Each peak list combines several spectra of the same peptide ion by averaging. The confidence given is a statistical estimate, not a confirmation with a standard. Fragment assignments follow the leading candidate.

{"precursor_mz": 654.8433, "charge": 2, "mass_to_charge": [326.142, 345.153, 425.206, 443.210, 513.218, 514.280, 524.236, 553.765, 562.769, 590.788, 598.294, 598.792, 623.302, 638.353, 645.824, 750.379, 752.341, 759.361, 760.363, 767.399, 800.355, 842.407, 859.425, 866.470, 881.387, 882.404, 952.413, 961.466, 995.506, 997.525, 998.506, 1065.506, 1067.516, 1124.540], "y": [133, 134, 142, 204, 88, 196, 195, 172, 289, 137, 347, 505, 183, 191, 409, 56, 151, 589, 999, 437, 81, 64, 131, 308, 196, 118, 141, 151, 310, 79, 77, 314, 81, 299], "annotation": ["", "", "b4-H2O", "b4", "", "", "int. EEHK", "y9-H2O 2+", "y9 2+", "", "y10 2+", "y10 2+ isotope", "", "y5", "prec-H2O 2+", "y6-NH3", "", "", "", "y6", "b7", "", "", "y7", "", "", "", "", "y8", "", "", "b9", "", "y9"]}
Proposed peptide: LAEEVEEHKPK
Reliability: 0.99
PTMs: none; Intensity explained: 54%; Order not fixed by the main ion series: H8-K9, P10-K11

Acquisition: The biological source of the sample is Zea mays. Peptides were fragmented with CID.